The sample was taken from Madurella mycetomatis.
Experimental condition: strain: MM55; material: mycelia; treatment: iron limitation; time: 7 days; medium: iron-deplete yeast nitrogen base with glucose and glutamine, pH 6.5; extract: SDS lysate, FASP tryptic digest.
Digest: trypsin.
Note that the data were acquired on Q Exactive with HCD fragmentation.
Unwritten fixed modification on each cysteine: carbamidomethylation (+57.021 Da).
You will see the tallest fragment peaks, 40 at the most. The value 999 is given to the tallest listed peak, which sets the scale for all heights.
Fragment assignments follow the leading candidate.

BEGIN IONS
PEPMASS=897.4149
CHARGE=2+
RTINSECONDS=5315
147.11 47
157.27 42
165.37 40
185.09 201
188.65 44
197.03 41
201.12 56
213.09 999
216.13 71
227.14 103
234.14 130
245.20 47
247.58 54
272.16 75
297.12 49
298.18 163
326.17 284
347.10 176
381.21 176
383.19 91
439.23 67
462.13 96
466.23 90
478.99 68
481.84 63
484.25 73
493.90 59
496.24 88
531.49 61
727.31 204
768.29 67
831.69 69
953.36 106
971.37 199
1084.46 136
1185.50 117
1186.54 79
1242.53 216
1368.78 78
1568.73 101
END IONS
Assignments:
147.11,y1 +K
234.14,y2 +S
381.21,y3 +F
496.24,y4 +D
727.31,y6 +CA
971.37,y8 +ED
1084.46,y9 +L
1242.53,y11 +GT
227.14,b2 +(+42.01)-AL
216.13,y2-H2O
953.36,y8-H2O
272.16,internal-IGT
326.17,internal-LPD
347.10,internal-DCA
383.19,internal-PDIG
462.13,internal-DCAD
Rank 1: (+42.01)-ALPDIGTLEDCADFSK
Confidence in the match: almost certain
Mods: acetylation on the N-terminus
Chemical formula: C77H120N18O29S
Calculated mass: 1792.8189 Da
Error: -2.1 ppm
Cleavages seen: 9 of 15
Protein: Steroid 5-alpha reductase C-terminal domain-containing protein (MMYC01_202270, A0A175WAD3)
Observed mass: 1792.815 Da
Residues whose order the peaks leave open: A1-L2, P3-I5, G6-T7, E9-D10, C11-A12